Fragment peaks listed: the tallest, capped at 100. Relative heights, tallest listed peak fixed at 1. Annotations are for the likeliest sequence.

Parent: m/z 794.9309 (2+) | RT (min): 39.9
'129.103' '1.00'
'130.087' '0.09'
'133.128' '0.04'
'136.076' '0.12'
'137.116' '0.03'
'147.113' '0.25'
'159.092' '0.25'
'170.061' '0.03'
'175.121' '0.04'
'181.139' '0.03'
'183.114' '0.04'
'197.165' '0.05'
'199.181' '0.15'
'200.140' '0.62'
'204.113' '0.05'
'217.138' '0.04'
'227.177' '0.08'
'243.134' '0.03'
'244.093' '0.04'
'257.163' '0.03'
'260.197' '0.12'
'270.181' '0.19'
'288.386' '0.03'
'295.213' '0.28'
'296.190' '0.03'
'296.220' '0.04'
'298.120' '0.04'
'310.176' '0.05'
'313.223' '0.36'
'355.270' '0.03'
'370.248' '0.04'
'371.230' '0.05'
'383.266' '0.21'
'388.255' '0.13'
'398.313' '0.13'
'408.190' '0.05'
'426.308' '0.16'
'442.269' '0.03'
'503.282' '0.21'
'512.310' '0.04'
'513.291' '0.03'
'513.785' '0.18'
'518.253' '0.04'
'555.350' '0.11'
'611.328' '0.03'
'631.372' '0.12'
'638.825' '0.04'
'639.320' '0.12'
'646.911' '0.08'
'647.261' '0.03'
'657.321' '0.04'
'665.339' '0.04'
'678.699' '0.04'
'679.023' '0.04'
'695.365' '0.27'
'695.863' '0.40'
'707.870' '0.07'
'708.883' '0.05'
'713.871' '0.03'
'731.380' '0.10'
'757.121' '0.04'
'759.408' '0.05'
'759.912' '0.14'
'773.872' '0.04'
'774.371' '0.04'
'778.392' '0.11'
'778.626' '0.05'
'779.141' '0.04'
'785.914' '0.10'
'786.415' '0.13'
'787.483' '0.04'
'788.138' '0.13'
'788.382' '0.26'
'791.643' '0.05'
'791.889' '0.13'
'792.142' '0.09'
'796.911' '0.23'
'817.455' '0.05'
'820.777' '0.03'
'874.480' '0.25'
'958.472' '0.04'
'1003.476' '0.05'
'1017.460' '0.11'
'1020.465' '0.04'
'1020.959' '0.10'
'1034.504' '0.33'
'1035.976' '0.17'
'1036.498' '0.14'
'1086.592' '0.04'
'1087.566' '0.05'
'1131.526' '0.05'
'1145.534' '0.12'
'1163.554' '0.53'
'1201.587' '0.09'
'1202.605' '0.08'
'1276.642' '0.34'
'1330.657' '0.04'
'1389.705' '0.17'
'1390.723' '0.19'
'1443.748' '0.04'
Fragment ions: 147.113 -> y1 +K; 260.197 -> y2 +L; 388.255 -> y3 +Q; 503.282 -> y4 +D; 631.372 -> y5 +K; 817.455 -> y6 +W; 874.480 -> y7 +G; 1034.504 -> y8 +C[Carbamidomethyl]; 1163.554 -> y9 +E; 1276.642 -> y10 +I; 638.825 -> y10 2+; 1389.705 -> y11 +L; 695.365 -> y11 2+; 759.408 -> y12 2+ +K; 200.140 -> b2 +AK; 313.223 -> b3 +L; 426.308 -> b4 +I; 555.350 -> b5 +E; 958.472 -> b8 +C[Carbamidomethyl]GW; 1086.592 -> b9 +K; 1201.587 -> b10 +D; 665.339 -> b11 2+ +Q; 129.103 -> y1-H2O; 130.087 -> y1-NH3; 370.248 -> y3-H2O; 371.230 -> y3-NH3; 1145.534 -> y9-H2O; 183.114 -> b2-NH3; 295.213 -> b3-H2O; 398.313 -> a4; 785.914 -> parent-H2O 2+; 786.415 -> parent-NH3 2+; 199.181 -> LI-CO internal; 227.177 -> LI internal; 243.134 -> IE internal; 244.093 -> DQ internal; 355.270 -> KLI internal; 159.092 -> immonium W; 695.863 -> y11 2+ M+1
Call: AKLIEC[Carbamidomethyl]GWKDQLK (almost certain)
Modifications: carbamidomethylation on C6 | Chemical formula: C71H117N19O20S | Monoisotopic mass: 1587.8443 Da | Mass error: +1.9 ppm | Bond coverage: 12 of 12 | Source protein: Transcription and mRNA export factor ENY2 (ENY2, Q9NPA8) | Organism: Homo sapiens | Neutral mass: 1587.847 Da | Order taken from the database: none

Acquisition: Derived from Homo sapiens. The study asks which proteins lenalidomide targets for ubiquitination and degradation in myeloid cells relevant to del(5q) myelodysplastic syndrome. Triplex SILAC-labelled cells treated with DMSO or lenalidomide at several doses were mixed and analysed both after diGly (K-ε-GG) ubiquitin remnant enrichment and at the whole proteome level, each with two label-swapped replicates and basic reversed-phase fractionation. Sample conditions: extract: whole proteome; method: triplex SILAC (light/medium/heavy), basic reversed-phase fractionation, Q Exactive; silac mix: light DMSO, medium lenalidomide 1 uM, heavy lenalidomide 10 uM; fraction: 07. Proteolysis: trypsin. The method of fragmentation was HCD.